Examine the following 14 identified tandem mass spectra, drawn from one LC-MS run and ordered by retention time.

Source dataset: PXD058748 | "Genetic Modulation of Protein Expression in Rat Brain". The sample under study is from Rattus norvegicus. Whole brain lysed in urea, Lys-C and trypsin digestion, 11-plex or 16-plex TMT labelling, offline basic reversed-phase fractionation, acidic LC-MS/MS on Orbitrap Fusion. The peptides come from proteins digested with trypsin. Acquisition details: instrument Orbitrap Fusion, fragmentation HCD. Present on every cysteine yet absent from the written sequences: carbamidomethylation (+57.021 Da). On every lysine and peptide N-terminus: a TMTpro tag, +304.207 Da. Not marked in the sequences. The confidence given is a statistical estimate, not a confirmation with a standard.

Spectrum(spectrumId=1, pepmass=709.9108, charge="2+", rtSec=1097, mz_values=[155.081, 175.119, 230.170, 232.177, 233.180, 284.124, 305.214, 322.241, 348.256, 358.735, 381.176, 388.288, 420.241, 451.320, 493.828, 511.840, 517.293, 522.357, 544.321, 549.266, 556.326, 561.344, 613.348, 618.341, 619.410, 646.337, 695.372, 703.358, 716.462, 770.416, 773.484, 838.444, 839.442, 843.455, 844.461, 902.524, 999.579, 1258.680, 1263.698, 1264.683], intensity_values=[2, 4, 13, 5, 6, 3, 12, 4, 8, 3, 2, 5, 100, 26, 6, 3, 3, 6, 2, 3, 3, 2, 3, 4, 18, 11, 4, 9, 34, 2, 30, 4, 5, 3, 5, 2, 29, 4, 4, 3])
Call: DPEGPPAK
Reliability: confident
Calculated monoisotopic mass: 1417.8062 Da; Order not shown by the fragments: none
Marked peaks:
155.081 → internal GP
284.124 → internal PEG
305.214 → intact tag
358.735 → y4++
381.176 → internal PEGP
420.241 → b1
451.320 → y1
517.293 → b2
522.357 → y2
549.266 → internal PEGPPA
618.341 → a3
619.410 → y3
646.337 → b3
703.358 → b4
716.462 → y4
773.484 → y5
902.524 → y6
999.579 → y7

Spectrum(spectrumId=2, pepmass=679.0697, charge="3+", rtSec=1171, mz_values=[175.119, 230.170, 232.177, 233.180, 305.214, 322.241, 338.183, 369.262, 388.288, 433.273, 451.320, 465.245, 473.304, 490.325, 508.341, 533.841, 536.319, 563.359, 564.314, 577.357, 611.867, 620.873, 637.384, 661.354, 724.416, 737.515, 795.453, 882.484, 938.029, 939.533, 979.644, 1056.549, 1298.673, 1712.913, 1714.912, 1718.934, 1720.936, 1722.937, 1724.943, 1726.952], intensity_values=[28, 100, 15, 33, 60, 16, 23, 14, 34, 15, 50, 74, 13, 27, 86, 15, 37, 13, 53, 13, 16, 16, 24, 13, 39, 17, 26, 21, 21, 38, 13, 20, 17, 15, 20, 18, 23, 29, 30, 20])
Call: KLESSSASEGK
Reliability: confident
Calculated monoisotopic mass: 2034.1779 Da; From protein: Caskin-1 (Caskin1, Q8VHK2); Order not shown by the fragments: L2-E3
Marked peaks:
305.214 → intact tag
369.262 → b1++
451.320 → y1
490.325 → b3++
508.341 → y2
533.841 → b4++
577.357 → b5++
611.867 → b6-H2O++
620.873 → b6++
637.384 → y3
724.416 → y4
737.515 → b1
795.453 → y5
882.484 → y6
979.644 → b3
1056.549 → y8
1298.673 → y10

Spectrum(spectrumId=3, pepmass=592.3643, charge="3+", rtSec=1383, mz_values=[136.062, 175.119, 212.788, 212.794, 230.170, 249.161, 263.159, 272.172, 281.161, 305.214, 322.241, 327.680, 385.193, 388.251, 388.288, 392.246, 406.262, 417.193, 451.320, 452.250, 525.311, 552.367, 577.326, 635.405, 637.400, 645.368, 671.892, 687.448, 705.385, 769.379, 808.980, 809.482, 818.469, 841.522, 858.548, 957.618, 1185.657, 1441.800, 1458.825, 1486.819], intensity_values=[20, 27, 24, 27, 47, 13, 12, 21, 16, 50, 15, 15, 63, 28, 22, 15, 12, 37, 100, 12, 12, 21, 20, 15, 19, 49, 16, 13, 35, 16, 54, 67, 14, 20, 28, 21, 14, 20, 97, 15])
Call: SGQQIVGPPRK
Reliability: confident
Calculated monoisotopic mass: 1774.0710 Da; From protein: NSFL1 cofactor p47 (Nsfl1c, O35987); Order not shown by the fragments: G2-Q3, G7-R10
Marked peaks:
305.214 → intact tag
392.246 → b1
451.320 → y1
577.326 → b3
687.448 → y3-NH3
705.385 → b4
818.469 → b5
841.522 → y5-NH3
858.548 → y5
957.618 → y6

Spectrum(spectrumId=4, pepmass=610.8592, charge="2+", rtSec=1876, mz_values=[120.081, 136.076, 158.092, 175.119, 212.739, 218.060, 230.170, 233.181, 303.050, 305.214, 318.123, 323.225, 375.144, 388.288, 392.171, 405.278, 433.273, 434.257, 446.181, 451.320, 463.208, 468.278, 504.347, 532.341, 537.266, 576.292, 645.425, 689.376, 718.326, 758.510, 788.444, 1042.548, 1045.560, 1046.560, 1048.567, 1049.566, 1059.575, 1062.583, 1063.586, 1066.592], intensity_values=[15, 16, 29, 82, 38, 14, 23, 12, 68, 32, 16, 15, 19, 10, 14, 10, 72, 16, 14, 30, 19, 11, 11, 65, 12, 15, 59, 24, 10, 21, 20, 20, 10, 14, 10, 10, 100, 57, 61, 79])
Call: QVLLAGCR
Reliability: confident
Calculated monoisotopic mass: 1219.7032 Da; Order not shown by the fragments: G6-C7
Marked peaks:
158.092 → y1-NH3
175.119 → y1
218.060 → internal GC
305.214 → intact tag
318.123 → y2-NH3
375.144 → y3-NH3
392.171 → y3
405.278 → a1
433.273 → b1
446.181 → y4-NH3
463.208 → y4
504.347 → a2
532.341 → b2
576.292 → y5
645.425 → b3
689.376 → y6
758.510 → b4
788.444 → y7

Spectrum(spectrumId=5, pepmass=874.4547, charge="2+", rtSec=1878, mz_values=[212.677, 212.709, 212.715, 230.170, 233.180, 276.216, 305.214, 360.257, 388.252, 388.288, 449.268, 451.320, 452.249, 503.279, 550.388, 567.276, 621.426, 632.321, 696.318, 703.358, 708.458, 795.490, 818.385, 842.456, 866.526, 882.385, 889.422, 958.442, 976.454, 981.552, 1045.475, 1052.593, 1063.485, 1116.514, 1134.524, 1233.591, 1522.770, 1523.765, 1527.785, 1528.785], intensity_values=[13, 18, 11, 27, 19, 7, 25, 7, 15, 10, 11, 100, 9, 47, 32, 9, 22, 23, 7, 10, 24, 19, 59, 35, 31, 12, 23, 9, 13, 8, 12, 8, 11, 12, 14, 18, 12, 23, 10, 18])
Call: M[+15.9949]DEADASSAVK
Reliability: confident
Calculated monoisotopic mass: 1746.8955 Da; From protein: TAR DNA-binding protein 43 (Tardbp, A0A8I6GLU8); Order not shown by the fragments: none
Marked peaks:
305.214 → intact tag
451.320 → y1
452.249 → b1
503.279 → b2-CH4SO
550.388 → y2
567.276 → b2
621.426 → y3
632.321 → b3-CH4SO
696.318 → b3
703.358 → b4-CH4SO
708.458 → y4
795.490 → y5
818.385 → b5-CH4SO
842.456 → parent-CH4SO++
866.526 → y6
882.385 → b5
889.422 → b6-CH4SO
976.454 → b7-CH4SO
981.552 → y7
1052.593 → y8
1063.485 → b8-CH4SO
1134.524 → b9-CH4SO
1233.591 → b10-CH4SO

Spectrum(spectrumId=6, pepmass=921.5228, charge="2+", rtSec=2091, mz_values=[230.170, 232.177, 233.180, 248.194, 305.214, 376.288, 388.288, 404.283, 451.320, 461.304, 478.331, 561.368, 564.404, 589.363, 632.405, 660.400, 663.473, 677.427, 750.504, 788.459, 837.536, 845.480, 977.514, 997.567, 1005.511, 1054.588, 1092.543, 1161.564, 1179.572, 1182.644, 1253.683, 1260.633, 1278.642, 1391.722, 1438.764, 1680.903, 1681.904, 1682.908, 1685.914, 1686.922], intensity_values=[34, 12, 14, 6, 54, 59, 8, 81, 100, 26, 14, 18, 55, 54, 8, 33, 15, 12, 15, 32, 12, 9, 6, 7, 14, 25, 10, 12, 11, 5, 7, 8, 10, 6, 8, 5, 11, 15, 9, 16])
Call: VGQAQGCSSVLK
Reliability: confident
Calculated monoisotopic mass: 1841.0326 Da; From protein: Syntaphilin (Snph, B5DF41); Order not shown by the fragments: none
Marked peaks:
305.214 → intact tag
376.288 → a1
404.283 → b1
451.320 → y1
461.304 → b2
561.368 → a3
564.404 → y2
589.363 → b3
632.405 → a4
660.400 → b4
663.473 → y3
750.504 → y4
788.459 → b5
837.536 → y5
845.480 → b6
977.514 → a7
997.567 → y6
1005.511 → b7
1054.588 → y7
1092.543 → b8
1161.564 → b9-H2O
1179.572 → b9
1182.644 → y8
1253.683 → y9
1260.633 → b10-H2O
1278.642 → b10
1391.722 → b11
1438.764 → y11

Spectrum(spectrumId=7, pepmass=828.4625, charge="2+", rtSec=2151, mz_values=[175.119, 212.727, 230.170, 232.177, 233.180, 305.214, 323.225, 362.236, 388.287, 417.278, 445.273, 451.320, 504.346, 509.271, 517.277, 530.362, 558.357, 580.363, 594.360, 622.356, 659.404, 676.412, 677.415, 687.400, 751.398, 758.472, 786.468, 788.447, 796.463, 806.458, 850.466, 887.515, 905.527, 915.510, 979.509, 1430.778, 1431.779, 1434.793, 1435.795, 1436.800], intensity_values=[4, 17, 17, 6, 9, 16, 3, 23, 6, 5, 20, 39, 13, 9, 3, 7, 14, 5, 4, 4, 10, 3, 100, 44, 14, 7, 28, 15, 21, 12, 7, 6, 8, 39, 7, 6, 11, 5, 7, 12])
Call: GM[+15.9949]IEVEPEK
Reliability: confident
Calculated monoisotopic mass: 1654.9097 Da; Order not shown by the fragments: none
Marked peaks:
305.214 → intact tag
362.236 → b1
445.273 → b2-CH4SO
451.320 → y1
509.271 → b2
558.357 → b3-CH4SO
580.363 → y2
594.360 → a3
622.356 → b3
659.404 → y3-H2O
677.415 → y3
687.400 → b4-CH4SO
751.398 → b4
786.468 → b5-CH4SO
788.447 → y4-H2O
796.463 → parent-CH4SO++
806.458 → y4
850.466 → b5
887.515 → y5-H2O
905.527 → y5
915.510 → b6-CH4SO
979.509 → b6

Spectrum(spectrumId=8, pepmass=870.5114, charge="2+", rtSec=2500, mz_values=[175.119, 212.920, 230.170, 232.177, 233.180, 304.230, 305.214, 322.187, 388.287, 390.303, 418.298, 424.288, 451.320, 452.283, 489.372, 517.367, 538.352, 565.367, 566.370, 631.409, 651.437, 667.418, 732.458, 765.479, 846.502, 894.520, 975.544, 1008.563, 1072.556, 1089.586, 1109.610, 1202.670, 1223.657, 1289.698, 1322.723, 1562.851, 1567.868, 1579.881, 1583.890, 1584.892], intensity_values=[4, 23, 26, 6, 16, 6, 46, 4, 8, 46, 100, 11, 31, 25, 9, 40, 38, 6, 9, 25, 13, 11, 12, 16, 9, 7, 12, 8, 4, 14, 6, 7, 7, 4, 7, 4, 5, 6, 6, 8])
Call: LVNTNENLSK
Reliability: confident
Calculated monoisotopic mass: 1739.0074 Da; Order not shown by the fragments: none
Marked peaks:
305.214 → intact tag
390.303 → a1
418.298 → b1
451.320 → y1
489.372 → a2
517.367 → b2
538.352 → y2
631.409 → b3
651.437 → y3
732.458 → b4
765.479 → y4
846.502 → b5
894.520 → y5
975.544 → b6
1008.563 → y6
1072.556 → b7-NH3
1089.586 → b7
1109.610 → y7
1202.670 → b8
1223.657 → y8
1289.698 → b9
1322.723 → y9

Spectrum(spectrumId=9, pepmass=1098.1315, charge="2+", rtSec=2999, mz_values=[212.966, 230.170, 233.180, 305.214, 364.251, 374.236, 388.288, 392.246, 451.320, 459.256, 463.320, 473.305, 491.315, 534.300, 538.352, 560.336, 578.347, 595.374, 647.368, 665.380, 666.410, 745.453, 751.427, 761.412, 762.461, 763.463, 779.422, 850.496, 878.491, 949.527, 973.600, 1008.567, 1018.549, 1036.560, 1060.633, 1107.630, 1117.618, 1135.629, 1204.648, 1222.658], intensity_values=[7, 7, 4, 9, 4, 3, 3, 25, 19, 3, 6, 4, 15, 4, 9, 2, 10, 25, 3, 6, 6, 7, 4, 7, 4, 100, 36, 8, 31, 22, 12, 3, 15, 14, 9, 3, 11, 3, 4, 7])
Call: SVSSNVASVSPIPAGSK
Reliability: confident
Calculated monoisotopic mass: 2194.2454 Da; From protein: Cytoplasmic dynein 1 light intermediate chain 1 (Dync1li1, Q9QXU8); Order not shown by the fragments: P11-I12
Marked peaks:
305.214 → intact tag
364.251 → a1
392.246 → b1
451.320 → y1
463.320 → a2
473.305 → b2-H2O
491.315 → b2
538.352 → y2
560.336 → b3-H2O
578.347 → b3
595.374 → y3
647.368 → b4-H2O
665.380 → b4
666.410 → y4
745.453 → y5-H2O
751.427 → a5
761.412 → b5-H2O
763.463 → y5
779.422 → b5
850.496 → a6
878.491 → b6
949.527 → b7
973.600 → y7
1008.567 → a8
1018.549 → b8-H2O
1036.560 → b8
1060.633 → y8
1107.630 → a9
1117.618 → b9-H2O
1135.629 → b9
1204.648 → b10-H2O
1222.658 → b10

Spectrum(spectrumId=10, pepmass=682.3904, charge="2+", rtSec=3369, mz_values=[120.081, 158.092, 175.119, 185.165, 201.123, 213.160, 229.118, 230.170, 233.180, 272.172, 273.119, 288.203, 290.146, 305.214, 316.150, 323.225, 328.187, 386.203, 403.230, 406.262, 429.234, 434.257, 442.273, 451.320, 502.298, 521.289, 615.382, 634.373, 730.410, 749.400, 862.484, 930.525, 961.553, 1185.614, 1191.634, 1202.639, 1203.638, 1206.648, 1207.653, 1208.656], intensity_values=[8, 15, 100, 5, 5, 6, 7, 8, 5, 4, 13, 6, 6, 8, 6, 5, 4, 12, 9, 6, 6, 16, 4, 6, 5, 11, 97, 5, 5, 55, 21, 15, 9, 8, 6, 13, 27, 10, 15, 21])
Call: ESIDLVLDR
Reliability: confident
Calculated monoisotopic mass: 1362.7679 Da; Order not shown by the fragments: none
Marked peaks:
158.092 → y1-NH3
175.119 → y1
185.165 → internal LV-CO
201.123 → internal SI
213.160 → internal LV
229.118 → internal ID
273.119 → y2-NH3
290.146 → y2
305.214 → intact tag
316.150 → internal SID
328.187 → internal DLV
386.203 → y3-NH3
403.230 → y3
406.262 → a1
429.234 → internal SIDL
434.257 → b1
502.298 → y4
521.289 → b2
615.382 → y5
634.373 → b3
730.410 → y6
749.400 → b4
862.484 → b5
930.525 → y8
961.553 → b6

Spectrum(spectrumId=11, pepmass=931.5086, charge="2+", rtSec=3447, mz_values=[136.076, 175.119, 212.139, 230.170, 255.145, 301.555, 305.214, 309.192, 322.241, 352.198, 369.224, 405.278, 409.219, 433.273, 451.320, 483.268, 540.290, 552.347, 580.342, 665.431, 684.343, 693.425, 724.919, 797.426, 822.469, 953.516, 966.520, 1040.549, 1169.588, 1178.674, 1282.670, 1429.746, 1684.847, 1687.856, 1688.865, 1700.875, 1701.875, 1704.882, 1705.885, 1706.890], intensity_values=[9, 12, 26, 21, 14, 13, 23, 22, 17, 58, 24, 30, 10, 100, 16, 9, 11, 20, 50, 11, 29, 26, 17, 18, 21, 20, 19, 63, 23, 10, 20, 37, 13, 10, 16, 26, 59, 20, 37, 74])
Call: QFLESGVLGSGGGPPR
Reliability: confident
Calculated monoisotopic mass: 1861.0019 Da; From protein: G protein-coupled receptor 162 (Gpr162, D4AAS1); Order not shown by the fragments: G9-S10
Marked peaks:
175.119 → y1
255.145 → y2-NH3
305.214 → intact tag
352.198 → y3-NH3
369.224 → y3
405.278 → a1
409.219 → y4-NH3
433.273 → b1
483.268 → y5
540.290 → y6
552.347 → a2
580.342 → b2
665.431 → a3
684.343 → y8
693.425 → b3
797.426 → y9
822.469 → b4
953.516 → y11
966.520 → b6
1040.549 → y12
1169.588 → y13
1178.674 → b8
1282.670 → y14
1429.746 → y15

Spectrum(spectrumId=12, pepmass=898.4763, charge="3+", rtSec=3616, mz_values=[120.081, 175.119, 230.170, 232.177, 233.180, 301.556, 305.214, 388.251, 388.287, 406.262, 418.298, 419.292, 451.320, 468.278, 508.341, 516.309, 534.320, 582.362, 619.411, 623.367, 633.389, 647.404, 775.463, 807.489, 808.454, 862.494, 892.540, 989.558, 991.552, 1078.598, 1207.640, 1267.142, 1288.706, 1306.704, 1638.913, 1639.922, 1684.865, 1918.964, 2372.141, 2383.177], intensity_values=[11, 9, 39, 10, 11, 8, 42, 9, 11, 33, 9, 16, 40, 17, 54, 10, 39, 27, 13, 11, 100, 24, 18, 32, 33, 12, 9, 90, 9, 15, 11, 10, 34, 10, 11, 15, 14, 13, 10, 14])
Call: TQLQSFSQYVENRPEMK
Reliability: confident
Calculated monoisotopic mass: 2692.4140 Da; Order not shown by the fragments: S7-Y9, N12-R13, P14-E15
Marked peaks:
120.081 → Imm-F
305.214 → intact tag
406.262 → b1
451.320 → y1
516.309 → b2-H2O
534.320 → b2
582.362 → y2
619.411 → a3
647.404 → b3
775.463 → b4
808.454 → y4
862.494 → b5
991.552 → b6-H2O
1078.598 → y6
1207.640 → y7
1288.706 → y8-H2O
1306.704 → y8
1684.865 → y11
1918.964 → y13

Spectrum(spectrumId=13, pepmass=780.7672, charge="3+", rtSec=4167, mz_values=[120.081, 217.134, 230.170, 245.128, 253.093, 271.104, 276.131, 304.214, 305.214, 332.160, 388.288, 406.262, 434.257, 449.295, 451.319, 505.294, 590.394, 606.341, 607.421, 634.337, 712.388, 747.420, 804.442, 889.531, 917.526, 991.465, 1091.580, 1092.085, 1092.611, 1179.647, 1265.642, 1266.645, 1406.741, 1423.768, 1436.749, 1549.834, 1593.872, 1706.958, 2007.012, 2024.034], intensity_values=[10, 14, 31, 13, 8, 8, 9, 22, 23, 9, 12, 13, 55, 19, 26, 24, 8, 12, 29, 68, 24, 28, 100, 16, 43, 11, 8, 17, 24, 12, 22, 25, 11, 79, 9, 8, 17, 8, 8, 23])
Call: EAELGLPFSPLCDRK
Reliability: confident
Calculated monoisotopic mass: 2339.2804 Da; Order not shown by the fragments: P7-F8, P10-D13
Marked peaks:
120.081 → Imm-F
217.134 → internal PF-CO
245.128 → internal PF
304.214 → y2++
305.214 → intact tag
332.160 → internal PFS
406.262 → a1
434.257 → b1
451.319 → y1
505.294 → b2
590.394 → y2-NH3
606.341 → a3
607.421 → y2
634.337 → b3
712.388 → y9++
747.420 → b4
804.442 → b5
889.531 → a6
917.526 → b6
1092.611 → y6
1179.647 → y7
1406.741 → y9-NH3
1423.768 → y9
1593.872 → y11
1706.958 → y12

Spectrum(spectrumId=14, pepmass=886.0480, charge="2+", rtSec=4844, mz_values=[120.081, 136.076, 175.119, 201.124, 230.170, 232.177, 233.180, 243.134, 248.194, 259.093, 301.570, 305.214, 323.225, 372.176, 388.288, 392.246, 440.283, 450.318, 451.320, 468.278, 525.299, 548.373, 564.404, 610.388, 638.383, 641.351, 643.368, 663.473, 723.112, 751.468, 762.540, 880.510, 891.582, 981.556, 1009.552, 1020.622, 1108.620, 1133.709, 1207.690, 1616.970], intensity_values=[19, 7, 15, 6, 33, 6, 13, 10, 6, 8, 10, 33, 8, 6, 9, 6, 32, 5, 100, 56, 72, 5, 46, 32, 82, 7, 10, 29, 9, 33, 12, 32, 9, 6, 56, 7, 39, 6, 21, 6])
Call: YGIIEEVVIK
Reliability: confident
Calculated monoisotopic mass: 1770.0788 Da; Order not shown by the fragments: none
Marked peaks:
136.076 → Imm-Y
243.134 → internal IE
259.093 → internal EE
305.214 → intact tag
372.176 → internal IEE
440.283 → a1
451.320 → y1
468.278 → b1
525.299 → b2
564.404 → y2
610.388 → a3
638.383 → b3
663.473 → y3
751.468 → b4
762.540 → y4
880.510 → b5
891.582 → y5
981.556 → a6
1009.552 → b6
1020.622 → y6
1108.620 → b7
1133.709 → y7
1207.690 → b8